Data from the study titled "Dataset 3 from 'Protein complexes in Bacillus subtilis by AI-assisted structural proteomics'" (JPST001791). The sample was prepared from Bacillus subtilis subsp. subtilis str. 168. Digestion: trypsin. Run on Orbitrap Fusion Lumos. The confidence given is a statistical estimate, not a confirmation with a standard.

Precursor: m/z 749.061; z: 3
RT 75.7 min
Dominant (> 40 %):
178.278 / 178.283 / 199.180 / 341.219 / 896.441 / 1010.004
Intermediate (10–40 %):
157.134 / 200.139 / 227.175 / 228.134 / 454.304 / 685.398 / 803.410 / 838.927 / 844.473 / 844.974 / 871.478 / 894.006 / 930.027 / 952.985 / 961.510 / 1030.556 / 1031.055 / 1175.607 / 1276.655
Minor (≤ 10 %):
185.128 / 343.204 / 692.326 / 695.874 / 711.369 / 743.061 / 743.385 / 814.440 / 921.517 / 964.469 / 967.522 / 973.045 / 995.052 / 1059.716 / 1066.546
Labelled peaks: y6 (685.398), y6++ (343.204), y7 (814.440), y8 (961.510), y10 (1175.607), y11 (1276.655), y14++ (803.410), y15++ (838.927), y16++ (896.441), y17++ (952.985), y18++ (1010.004), y19++ (1066.546), y19+++ (711.369), b2 (227.175), b3 (341.219), b4 (454.304), a2 (199.180), p-H2O+++ (743.061), p-NH3+++ (743.385), int(LN-CO) (200.139), int(LN) (228.134)
Possible peptides:
- LLNIDADTLTDVFEPGEVKR (firm)
Mods: none; Monoisotopic mass: 2244.1638 Da; Share of listed intensity explained: 59%; Bond coverage: 11 of 19; Protein match: tRNA (guanine-N(7)-)-methyltransferase (trmB, O34522); Protein positions: 92-111; Residues whose order the peaks leave open: D7-L9, D11-V12, P15-R20